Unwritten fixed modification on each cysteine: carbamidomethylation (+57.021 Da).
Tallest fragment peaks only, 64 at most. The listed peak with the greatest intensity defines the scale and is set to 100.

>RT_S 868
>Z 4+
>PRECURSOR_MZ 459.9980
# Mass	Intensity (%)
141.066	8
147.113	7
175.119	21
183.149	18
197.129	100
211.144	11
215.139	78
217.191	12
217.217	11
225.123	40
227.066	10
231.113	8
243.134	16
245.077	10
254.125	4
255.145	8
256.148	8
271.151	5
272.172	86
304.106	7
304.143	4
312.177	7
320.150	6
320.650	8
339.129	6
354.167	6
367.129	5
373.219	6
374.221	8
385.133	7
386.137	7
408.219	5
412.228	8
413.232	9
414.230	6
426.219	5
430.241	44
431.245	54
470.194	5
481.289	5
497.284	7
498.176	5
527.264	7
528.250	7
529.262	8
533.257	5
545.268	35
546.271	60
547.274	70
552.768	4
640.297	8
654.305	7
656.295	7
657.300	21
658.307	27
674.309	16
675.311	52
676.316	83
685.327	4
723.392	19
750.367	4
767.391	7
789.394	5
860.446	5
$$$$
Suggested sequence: NRPLANGHPILNNNHR, 90%
Molecular formula: C77H125N31O22
Error: +0.7 ppm
Matched intensity: 8%
Source protein: Ceramide synthase 2 (CERS2, Q3ZBF8)
Residues: 362-377
Organism: Bos taurus
Ion assignments:
ion	m/z
y1	175.119
b2-NH3	254.125
b2	271.151
y2	312.177
y3	426.219
b4	481.289
y5	654.305
b7	723.392
y6-NH3	750.367
y6	767.391
b8	860.446
Probable co-eluting peptide: ELEDGTPR, charge 2, m/z 458.72; its peaks: b2 243.134, y2 272.172, y3 373.219, y4 430.241, y5 545.268, y6 674.309

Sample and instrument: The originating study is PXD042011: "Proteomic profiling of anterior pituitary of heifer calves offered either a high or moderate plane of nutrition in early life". The sample is from Bos taurus. Cleaved with trypsin. Instrument and fragmentation method: Q Exactive HF, HCD.